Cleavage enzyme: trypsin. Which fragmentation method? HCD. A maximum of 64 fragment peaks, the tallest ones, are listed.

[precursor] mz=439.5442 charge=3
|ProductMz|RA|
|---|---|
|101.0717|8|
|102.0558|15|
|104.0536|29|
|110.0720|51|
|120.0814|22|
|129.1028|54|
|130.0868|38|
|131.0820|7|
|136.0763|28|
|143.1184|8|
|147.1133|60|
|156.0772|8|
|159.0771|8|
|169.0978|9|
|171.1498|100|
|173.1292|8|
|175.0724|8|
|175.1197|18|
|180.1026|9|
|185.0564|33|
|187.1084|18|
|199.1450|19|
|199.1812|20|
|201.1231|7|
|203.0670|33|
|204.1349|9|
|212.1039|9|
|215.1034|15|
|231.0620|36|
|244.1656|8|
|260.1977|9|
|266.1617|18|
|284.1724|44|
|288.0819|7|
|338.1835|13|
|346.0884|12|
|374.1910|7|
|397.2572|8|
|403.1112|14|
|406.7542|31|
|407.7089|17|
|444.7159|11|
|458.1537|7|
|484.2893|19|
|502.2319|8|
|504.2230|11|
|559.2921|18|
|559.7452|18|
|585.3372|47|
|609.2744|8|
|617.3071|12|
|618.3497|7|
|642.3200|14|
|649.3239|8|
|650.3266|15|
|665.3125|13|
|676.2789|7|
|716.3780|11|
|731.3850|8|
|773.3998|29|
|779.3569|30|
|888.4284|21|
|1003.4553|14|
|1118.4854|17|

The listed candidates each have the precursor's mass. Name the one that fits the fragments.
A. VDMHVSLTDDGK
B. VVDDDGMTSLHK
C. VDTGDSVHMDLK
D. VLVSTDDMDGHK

(B)

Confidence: 99%
Marked peaks: a2 at 171.1498, y1 at 147.1133, y1-H2O at 129.1028, immonium H at 110.0720, y5 at 585.3372, y2 at 284.1724, y1-NH3 at 130.0868, int. DD at 231.0620, int. DD-CO at 203.0670, y7 at 773.3998, immonium M at 104.0536, y8 at 888.4284, y4 at 484.2893, b2 at 199.1450, y10^2 at 559.7452, y2-H2O at 266.1617, int. VD-CO at 187.1084, y10 at 1118.4854, int. VD at 215.1034, int. DDDG at 403.1112, y9 at 1003.4553, int. SLH at 338.1835, int. DDD at 346.0884, y6 at 716.3780, y8^2 at 444.7159, y9^2 at 502.2319, y3 at 397.2572, y11^2 at 609.2744, int. SL-CO at 173.1292, int. DDG at 288.0819, int. SL at 201.1231